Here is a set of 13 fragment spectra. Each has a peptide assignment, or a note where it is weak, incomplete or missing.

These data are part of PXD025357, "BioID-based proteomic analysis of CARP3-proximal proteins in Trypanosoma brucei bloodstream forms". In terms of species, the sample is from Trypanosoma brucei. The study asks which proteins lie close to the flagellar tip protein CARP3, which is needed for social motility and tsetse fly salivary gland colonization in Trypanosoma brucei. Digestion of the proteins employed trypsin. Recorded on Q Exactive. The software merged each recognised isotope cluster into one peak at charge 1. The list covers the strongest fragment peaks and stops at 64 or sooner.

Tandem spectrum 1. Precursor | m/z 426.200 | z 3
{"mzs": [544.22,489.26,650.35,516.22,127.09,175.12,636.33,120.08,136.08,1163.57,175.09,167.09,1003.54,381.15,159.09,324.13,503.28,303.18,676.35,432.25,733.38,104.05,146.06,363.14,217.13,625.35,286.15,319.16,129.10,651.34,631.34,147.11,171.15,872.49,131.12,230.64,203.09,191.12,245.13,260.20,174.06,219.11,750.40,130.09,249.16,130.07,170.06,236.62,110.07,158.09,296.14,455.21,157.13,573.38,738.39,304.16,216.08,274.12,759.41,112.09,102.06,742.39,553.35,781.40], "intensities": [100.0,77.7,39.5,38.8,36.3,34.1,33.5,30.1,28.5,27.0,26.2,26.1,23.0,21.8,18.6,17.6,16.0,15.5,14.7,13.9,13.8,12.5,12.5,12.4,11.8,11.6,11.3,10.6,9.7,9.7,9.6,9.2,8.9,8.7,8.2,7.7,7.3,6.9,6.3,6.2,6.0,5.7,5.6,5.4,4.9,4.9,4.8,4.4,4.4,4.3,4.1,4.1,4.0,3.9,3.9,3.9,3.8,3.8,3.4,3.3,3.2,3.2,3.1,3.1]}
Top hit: H(+57.02)EGYPFWQR (prob. 0.60) / (+57.02)-HEGYPFWQR (prob. 0.10) / HE(+57.02)GYPFWQR (prob. 0.05)
Identified fragments, taking the likeliest candidate: 544.22 [b4] | 489.26 [y3] | 516.22 [a4] | 175.12 [y1] | 636.33 [y4] | 120.08 [imm(F)] | 136.08 [imm(Y)] | 167.09 [a1] | 381.15 [b3] | 159.09 [imm(W)] | 324.13 [b2] | 303.18 [y2] | 733.38 [y5] | 363.14 [b3-18] | 286.15 [y2-17] | 245.13 [y3^2+] | 236.62 [y3-17^2+] | 110.07 [imm(H)] | 158.09 [y1-17] | 296.14 [a2] | 112.09 [imm(R-17)] | 102.06 [imm(E)]

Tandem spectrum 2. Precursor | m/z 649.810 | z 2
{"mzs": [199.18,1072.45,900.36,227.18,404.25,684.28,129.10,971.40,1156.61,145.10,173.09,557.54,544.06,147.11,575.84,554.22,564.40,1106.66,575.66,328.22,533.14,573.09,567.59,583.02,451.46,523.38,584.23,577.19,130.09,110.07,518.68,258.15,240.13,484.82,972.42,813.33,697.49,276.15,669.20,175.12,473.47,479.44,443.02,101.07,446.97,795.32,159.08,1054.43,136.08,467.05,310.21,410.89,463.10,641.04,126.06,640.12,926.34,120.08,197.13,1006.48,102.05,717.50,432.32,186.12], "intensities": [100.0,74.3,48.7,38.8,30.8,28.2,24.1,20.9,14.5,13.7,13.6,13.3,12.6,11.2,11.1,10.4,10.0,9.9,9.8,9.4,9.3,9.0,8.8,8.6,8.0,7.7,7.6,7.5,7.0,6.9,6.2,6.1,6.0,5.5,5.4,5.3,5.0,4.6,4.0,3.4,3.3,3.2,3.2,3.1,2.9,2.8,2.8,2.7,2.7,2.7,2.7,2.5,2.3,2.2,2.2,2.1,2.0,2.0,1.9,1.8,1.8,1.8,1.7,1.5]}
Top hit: IITASEC(+47.98)EKEK (prob. 0.85)
Explained intensity: 65%; Bonds covered: 8 of 10; From protein: Uncharacterized protein (Tb11.02.0350, Q386N5); Organism: Trypanosoma brucei
Identified fragments: 199.18 [a2] | 1072.45 [y9] | 900.36 [y7] | 227.18 [b2] | 404.25 [y3] | 684.28 [y5] | 129.10 [y1-18] | 971.40 [y8] | 145.10 [internal-TA-28] | 173.09 [internal-TA] | 147.11 [y1] | 328.22 [b3] | 130.09 [y1-17] | 258.15 [y2-18] | 813.33 [y6] | 276.15 [y2] | 795.32 [y6-18] | 159.08 [internal-AS] | 1054.43 [y9-18] | 310.21 [b3-18] | 102.05 [imm(E)]

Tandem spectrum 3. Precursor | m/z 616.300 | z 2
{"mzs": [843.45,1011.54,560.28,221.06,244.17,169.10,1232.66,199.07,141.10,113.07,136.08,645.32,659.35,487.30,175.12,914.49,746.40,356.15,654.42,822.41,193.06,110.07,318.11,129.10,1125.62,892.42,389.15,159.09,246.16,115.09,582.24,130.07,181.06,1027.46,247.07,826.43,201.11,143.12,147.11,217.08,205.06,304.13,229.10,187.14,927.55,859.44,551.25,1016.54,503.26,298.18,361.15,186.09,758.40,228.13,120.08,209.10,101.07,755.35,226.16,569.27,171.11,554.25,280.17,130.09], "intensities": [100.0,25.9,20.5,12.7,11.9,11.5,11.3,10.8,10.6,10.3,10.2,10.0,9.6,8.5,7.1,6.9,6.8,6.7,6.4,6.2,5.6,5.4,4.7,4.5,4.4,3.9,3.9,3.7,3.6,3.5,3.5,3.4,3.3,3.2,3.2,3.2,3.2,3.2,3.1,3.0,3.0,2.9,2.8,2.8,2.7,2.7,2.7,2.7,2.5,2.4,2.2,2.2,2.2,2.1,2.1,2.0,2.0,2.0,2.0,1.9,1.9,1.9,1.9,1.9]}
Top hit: GM(+31.99)PAPMQGAALR (prob. 0.85)
Explained intensity: 51%; Bonds covered: 6 of 11; From protein: Sodium stibogluconate resistance protein (Tb07.27E10.660, Q57ZF5); Organism: Trypanosoma brucei
Identified fragments: 843.45 [y8] | 1011.54 [y10] | 221.06 [b2] | 169.10 [internal-PA] | 141.10 [internal-PA-28] | 487.30 [y5] | 175.12 [y1] | 914.49 [y9] | 746.40 [y7] | 193.06 [a2] | 318.11 [b3] | 389.15 [b4] | 826.43 [y8-17] | 201.11 [internal-PM-28] | 229.10 [internal-PM] | 361.15 [a4] | 186.09 [internal-QG] | 101.07 [imm(Q)]

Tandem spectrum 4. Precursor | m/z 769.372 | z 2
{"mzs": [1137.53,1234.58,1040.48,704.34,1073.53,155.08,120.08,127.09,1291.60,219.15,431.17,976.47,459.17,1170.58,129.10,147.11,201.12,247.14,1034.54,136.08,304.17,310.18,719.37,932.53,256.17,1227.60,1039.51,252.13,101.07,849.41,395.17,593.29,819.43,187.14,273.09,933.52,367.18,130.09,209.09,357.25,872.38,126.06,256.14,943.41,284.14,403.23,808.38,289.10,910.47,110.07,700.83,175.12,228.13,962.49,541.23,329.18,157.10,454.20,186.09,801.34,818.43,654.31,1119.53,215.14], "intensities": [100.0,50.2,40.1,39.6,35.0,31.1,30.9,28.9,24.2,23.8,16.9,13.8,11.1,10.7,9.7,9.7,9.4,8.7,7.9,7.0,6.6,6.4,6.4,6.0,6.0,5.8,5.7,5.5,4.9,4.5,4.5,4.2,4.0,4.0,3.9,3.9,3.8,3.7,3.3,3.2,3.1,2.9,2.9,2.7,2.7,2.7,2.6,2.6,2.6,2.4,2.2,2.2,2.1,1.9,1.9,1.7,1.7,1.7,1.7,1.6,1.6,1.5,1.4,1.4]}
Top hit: FVGPPPAAM(+15.99)LSM(+31.99)GSK (prob. 0.90)
Explained intensity: 71%; Bonds covered: 10 of 14; From protein: 3-methylcrotonyl-CoA carboxylase, putative (Tb08.10K10.840, Q57YQ4); Organism: Trypanosoma brucei
Identified fragments: 1137.53 [y11] | 1234.58 [y12] | 1040.48 [y10] | 1073.53 [y11-64] | 155.08 [internal-GP] | 120.08 [imm(F)] | 127.09 [internal-GP-28] | 1291.60 [y13] | 219.15 [a2] | 976.47 [y10-64] | 1170.58 [y12-64] | 129.10 [y1-18] | 147.11 [y1] | 201.12 [internal-LS] | 247.14 [b2] | 304.17 [b3] | 1227.60 [y13-64] | 252.13 [internal-GPP] | 933.52 [b10-64] | 130.09 [y1-17] | 872.38 [y8] | 808.38 [y8-64] | 541.23 [y5] | 157.10 [internal-VG] | 454.20 [y4] | 801.34 [y7] | 654.31 [y6]

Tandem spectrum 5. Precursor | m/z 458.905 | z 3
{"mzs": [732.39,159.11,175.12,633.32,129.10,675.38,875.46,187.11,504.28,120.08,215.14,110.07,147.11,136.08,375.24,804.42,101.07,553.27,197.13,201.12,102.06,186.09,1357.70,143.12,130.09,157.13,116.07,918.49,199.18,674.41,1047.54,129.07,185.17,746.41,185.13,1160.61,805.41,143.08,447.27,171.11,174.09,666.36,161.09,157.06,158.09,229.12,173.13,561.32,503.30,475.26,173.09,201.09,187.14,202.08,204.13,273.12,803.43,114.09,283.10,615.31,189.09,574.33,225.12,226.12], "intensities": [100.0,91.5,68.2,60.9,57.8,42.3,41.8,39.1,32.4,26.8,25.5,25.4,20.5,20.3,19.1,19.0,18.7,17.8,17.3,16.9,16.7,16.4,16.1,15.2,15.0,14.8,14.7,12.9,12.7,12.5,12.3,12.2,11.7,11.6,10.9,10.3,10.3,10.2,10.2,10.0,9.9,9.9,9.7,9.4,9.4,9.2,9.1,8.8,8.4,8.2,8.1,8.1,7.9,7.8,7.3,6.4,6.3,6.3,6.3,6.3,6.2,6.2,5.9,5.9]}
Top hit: NSGQLAESLS(+27.99)GKR (prob. 0.45) / NSGQLAES(+27.99)LSGKR (prob. 0.25) / NSGQLAESLSGK(+27.99)R (prob. 0.15)
From protein: Uncharacterized protein (Tb03.48K5.60, Q582S6); Organism: Trypanosoma brucei
Identified fragments, taking the likeliest candidate: 175.12 [y1] | 675.38 [y6] | 875.46 [y8] | 804.42 [y7] | 101.07 [imm(Q)] | 553.27 [b6-18] | 102.06 [imm(E)] | 174.09 [a2] | 158.09 [y1-17] | 475.26 [y4] | 202.08 [b2]

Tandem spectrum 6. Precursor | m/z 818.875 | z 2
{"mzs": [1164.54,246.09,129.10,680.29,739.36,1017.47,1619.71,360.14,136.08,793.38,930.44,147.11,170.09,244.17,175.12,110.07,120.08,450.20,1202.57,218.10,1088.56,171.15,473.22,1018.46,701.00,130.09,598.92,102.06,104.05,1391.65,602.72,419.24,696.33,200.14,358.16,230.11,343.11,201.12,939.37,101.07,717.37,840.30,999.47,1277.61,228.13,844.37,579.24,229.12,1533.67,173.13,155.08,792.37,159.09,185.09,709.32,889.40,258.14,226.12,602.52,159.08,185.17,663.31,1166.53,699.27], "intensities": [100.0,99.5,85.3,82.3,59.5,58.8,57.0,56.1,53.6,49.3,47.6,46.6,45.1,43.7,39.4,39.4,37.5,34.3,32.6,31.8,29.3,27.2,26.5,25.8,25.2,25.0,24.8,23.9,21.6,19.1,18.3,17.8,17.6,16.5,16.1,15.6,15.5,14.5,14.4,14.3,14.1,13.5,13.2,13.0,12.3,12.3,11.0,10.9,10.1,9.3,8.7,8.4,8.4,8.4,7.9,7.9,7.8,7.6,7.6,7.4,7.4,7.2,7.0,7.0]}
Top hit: NMNLFSHITEC(+57.02)E(+14.02)K (prob. 0.80) / NMNLFSHITE(+14.02)C(+57.02)EK (prob. 0.10)
From protein: Glycerol kinase, glycosomal (GK, Q9NJP9); Organism: Trypanosoma brucei
Identified fragments, taking the likeliest candidate: 1164.54 [y9] | 246.09 [b2] | 129.10 [y1-18] | 680.29 [y5] | 1017.47 [y8] | 360.14 [b3] | 793.38 [y6] | 930.44 [y7] | 147.11 [y1] | 110.07 [imm(H)] | 120.08 [imm(F)] | 450.20 [y3] | 218.10 [a2] | 473.22 [b4] | 130.09 [y1-17] | 102.06 [imm(E)] | 104.05 [imm(M)] | 1391.65 [y11] | 696.33 [y11^2+] | 200.14 [internal-NL-28] | 343.11 [b3-17] | 999.47 [y8-18] | 1277.61 [y10] | 228.13 [internal-NL] | 844.37 [b7] | 579.24 [y4]

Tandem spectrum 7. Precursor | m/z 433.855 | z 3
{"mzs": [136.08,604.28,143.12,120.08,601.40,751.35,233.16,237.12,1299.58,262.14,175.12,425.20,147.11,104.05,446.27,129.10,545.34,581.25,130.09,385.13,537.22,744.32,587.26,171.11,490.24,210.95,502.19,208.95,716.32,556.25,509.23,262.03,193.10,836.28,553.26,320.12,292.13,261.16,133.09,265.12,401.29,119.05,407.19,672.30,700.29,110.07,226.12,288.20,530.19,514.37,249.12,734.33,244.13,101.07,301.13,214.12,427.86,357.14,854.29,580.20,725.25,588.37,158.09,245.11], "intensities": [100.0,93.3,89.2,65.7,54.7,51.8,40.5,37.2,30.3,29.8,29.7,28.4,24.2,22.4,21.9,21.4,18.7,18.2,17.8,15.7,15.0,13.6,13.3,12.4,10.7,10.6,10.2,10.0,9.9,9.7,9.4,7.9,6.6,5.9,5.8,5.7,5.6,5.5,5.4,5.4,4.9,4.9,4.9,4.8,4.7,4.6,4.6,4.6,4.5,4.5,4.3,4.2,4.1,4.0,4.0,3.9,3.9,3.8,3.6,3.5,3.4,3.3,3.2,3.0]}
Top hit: GLGTVEYMYDK, carrying an aluminium ion in place of three protons (+23.958 Da) at an undetermined site (prob. 0.90)
From protein: Acetyl-CoA carboxylase, putative (Tb08.10K10.720, Q57YR7); Organism: Trypanosoma brucei
Identified fragments: 136.08 [imm(Y)] | 143.12 [a2] | 262.14 [y2] | 425.20 [y3] | 147.11 [y1] | 104.05 [imm(M)] | 129.10 [y1-18] | 581.25 [b6] | 130.09 [y1-17] | 744.32 [b7] | 171.11 [b2] | 716.32 [a7] | 556.25 [y4] | 553.26 [a6] | 407.19 [y3-18] | 244.13 [y2-18] | 854.29 [y6-18] | 245.11 [y2-17]

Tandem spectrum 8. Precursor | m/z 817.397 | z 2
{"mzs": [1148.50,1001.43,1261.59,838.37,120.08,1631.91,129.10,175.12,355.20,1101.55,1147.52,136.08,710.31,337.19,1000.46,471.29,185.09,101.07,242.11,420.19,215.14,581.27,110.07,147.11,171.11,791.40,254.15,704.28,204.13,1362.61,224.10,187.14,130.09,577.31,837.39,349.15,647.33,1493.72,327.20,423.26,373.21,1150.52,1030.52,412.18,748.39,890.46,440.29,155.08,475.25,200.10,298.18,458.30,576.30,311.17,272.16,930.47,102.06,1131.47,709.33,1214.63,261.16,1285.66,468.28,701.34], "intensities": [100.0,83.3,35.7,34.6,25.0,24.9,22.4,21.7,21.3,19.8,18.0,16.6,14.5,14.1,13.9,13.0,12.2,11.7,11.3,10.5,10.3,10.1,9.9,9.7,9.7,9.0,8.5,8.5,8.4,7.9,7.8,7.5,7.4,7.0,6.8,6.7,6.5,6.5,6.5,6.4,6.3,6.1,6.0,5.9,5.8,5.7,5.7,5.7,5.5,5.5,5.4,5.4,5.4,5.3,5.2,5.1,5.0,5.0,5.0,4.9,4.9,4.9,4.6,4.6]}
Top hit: LGTTLFYQENYQ(+0.98)R (prob. 0.50) / LGTTLFYQEN(+0.98)YQR (prob. 0.45)
From protein: STI1 domain-containing protein (Tb06.4F7.320, Q585Z8); Organism: Trypanosoma brucei
Identified fragments, taking the likeliest candidate: 1148.50 [y8] | 1001.43 [y7] | 1261.59 [y9] | 838.37 [y6] | 120.08 [imm(F)] | 175.12 [y1] | 355.20 [b4-18] | 136.08 [imm(Y)] | 710.31 [y5] | 101.07 [imm(Q)] | 215.14 [internal-TL] | 581.27 [y4] | 171.11 [b2] | 254.15 [b3-18] | 187.14 [internal-TL-28] | 373.21 [b4] | 272.16 [b3] | 102.06 [imm(E)] | 1131.47 [y8-17] | 261.16 [internal-LF] | 468.28 [b5-18]

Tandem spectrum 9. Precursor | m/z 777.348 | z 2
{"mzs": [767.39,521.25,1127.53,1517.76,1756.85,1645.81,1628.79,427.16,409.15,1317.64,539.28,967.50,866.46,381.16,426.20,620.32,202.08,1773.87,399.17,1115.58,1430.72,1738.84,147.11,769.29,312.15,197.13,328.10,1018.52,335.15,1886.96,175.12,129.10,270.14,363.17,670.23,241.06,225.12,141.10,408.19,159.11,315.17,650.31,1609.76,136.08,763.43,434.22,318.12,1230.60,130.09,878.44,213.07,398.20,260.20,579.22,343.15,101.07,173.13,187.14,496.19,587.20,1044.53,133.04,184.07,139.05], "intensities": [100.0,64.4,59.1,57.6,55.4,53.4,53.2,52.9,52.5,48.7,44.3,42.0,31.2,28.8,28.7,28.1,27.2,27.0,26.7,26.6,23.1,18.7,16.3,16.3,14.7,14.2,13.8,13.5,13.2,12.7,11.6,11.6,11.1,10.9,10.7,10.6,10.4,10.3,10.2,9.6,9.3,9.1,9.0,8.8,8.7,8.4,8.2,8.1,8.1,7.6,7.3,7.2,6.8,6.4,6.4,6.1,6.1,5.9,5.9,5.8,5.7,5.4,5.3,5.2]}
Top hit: C(+39.99)PSVC(+57.02)TVFVSVC(+57.02)R (prob. 0.75)
Identified fragments: 767.39 [y6] | 521.25 [y4] | 1127.53 [y9] | 427.16 [b4] | 409.15 [b4-18] | 967.50 [y8] | 866.46 [y7] | 620.32 [y5] | 399.17 [a4] | 328.10 [b3] | 335.15 [y2] | 175.12 [y1] | 670.23 [b6-18] | 241.06 [b2] | 434.22 [y3] | 318.12 [y2-17] | 213.07 [a2] | 587.20 [b5] | 133.04 [imm(C(cam))]

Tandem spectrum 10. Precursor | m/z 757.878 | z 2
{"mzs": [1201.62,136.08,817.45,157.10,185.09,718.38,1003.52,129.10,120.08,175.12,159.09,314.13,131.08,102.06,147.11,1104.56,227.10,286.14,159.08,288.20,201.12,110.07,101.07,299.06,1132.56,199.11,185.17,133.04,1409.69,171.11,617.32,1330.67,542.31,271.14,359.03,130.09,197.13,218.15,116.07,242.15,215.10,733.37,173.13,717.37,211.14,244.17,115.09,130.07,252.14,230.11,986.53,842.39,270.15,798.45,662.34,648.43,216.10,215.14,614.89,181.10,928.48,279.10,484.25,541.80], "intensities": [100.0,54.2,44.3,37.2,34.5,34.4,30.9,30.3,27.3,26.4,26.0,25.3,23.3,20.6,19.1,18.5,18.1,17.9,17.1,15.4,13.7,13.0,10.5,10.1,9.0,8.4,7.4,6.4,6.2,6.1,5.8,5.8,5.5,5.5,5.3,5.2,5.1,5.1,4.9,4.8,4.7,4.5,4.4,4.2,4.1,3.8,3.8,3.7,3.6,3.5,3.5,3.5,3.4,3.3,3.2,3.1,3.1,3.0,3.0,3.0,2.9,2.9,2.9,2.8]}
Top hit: SPEPTWVTAEQ(+0.98)LR (prob. 0.95)
Explained intensity: 60%; Bonds covered: 9 of 12; From protein: phosphopyruvate hydratase (Tb10.70.4740, Q38BV6); Organism: Trypanosoma brucei
Identified fragments: 1201.62 [y10] | 817.45 [y7] | 157.10 [a2] | 185.09 [b2] | 718.38 [y6] | 1003.52 [y8] | 175.12 [y1] | 159.09 [imm(W)] | 314.13 [b3] | 102.06 [imm(E)] | 1104.56 [y9] | 227.10 [internal-PE] | 286.14 [a3] | 288.20 [y2] | 201.12 [internal-VT] | 199.11 [internal-PT] | 1409.69 [y12-18] | 171.11 [internal-PT-28] | 617.32 [y5] | 1330.67 [y11] | 173.13 [internal-VT-28] | 181.10 [internal-PT-18] | 484.25 [internal-PTWV]

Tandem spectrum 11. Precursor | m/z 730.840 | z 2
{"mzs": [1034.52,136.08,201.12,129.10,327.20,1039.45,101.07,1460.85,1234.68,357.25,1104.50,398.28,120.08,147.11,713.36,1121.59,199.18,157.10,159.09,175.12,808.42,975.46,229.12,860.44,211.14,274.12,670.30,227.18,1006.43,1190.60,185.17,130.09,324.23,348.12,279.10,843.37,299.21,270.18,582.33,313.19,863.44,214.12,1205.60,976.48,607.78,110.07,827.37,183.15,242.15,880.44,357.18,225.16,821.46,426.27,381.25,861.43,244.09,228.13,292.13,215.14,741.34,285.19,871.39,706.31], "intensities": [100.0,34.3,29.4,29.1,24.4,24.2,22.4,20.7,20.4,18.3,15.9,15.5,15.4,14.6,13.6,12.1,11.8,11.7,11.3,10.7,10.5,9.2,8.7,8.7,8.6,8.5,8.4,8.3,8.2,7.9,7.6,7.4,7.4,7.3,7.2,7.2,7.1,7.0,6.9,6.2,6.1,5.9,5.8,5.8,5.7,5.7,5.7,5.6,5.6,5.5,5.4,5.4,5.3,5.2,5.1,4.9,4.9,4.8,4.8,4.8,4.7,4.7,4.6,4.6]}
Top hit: DLQEDFMN(-17.03)GAPLK (prob. 0.70)
Identified fragments: 201.12 [a2] | 129.10 [y1-18] | 101.07 [imm(Q)] | 357.25 [y3] | 1104.50 [y10] | 120.08 [imm(F)] | 147.11 [y1] | 713.36 [y7] | 975.46 [y9] | 229.12 [b2] | 860.44 [y8] | 130.09 [y1-17] | 582.33 [y6] | 607.78 [y11-18^2+] | 357.18 [b3]

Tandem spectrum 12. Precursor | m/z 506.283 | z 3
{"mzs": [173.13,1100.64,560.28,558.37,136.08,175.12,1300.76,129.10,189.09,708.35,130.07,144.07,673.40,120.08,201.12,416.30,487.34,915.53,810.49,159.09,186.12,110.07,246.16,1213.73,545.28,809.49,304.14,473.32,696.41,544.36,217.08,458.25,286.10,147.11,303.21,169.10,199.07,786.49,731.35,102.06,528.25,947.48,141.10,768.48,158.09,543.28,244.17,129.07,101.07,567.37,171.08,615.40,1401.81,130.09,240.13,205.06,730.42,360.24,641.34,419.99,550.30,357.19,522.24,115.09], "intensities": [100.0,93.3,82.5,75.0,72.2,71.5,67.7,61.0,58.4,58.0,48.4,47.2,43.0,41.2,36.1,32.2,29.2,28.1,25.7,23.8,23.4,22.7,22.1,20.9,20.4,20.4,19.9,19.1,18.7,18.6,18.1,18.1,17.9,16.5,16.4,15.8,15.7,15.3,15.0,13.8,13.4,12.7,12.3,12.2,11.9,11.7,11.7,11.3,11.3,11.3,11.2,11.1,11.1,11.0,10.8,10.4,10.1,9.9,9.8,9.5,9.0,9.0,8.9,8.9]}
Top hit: unidentified

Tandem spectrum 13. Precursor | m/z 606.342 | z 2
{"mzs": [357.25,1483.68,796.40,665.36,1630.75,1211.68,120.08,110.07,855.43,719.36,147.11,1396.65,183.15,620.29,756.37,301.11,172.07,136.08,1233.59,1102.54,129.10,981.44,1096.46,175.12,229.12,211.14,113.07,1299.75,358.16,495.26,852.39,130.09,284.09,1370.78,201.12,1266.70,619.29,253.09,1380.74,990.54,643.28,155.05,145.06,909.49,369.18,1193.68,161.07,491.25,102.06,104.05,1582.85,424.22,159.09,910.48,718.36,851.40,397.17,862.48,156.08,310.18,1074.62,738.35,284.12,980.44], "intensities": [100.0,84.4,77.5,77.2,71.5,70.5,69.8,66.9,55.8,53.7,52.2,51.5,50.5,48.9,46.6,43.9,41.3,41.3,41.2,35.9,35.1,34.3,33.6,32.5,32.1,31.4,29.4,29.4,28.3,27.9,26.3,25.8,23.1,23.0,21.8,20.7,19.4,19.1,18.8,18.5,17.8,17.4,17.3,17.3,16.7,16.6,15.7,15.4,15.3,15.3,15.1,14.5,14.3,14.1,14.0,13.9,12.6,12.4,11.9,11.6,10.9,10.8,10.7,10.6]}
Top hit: HN(+0.98)NYILVPIK (prob. 0.99)
Explained intensity: 27%; Bonds covered: 6 of 9; From protein: ATP-dependent 6-phosphofructokinase (pfk, O15648); Organism: Trypanosoma brucei
Identified fragments: 357.25 [y3] | 1211.68 [precursor] | 110.07 [imm(H)] | 855.43 [b7] | 147.11 [y1] | 756.37 [b6] | 136.08 [imm(Y)] | 129.10 [y1-18] | 130.09 [y1-17] | 253.09 [b2] | 643.28 [b5] | 1074.62 [y9] | 738.35 [b6-18]